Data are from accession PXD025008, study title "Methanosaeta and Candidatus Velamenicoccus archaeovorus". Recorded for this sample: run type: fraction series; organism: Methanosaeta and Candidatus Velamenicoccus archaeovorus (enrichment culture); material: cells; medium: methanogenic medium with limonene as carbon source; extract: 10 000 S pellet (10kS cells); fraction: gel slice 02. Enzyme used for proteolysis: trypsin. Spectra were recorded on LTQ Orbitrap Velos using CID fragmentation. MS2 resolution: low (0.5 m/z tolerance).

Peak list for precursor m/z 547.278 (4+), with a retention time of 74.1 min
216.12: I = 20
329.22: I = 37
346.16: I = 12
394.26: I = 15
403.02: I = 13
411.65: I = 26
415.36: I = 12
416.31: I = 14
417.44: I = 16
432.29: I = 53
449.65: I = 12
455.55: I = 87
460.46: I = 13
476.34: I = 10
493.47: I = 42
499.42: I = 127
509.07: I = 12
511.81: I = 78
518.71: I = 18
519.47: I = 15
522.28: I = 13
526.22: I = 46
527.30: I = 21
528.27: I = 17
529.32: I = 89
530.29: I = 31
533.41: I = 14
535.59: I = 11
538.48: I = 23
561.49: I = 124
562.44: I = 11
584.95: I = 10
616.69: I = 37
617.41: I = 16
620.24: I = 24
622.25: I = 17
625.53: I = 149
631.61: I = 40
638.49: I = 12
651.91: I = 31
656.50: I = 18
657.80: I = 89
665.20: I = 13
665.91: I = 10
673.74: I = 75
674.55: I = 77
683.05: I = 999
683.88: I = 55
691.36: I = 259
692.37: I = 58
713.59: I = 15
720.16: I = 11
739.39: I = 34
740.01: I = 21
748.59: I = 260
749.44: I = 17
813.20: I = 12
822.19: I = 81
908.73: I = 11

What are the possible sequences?
SQLSQFMDQVNPLAELTHK
P(correct): 0.99

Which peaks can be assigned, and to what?
- 683.05: y12^2+
- 748.59: y13^2+
- 691.36: b6
- 625.53: y11^2+
- 499.42: y13^3+
- 561.49: y10^2+
- 657.80: y17^3+
- 822.19: y14^2+
- 511.81: y9^2+
- 692.37: b6 iso1
- 526.22: b5-18
- 329.22: b3
- 739.39: y13-18^2+
- 620.24: y16^3+

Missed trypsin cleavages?
Missed sites: 0.

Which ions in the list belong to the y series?
y9, y10, y11, y12, y13, y14, y16 and y17.

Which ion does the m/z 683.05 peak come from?
At m/z 683.05 the ion is y12^2+, which denotes the last 12 residues (DQVNPLAELTHK), charge 2+.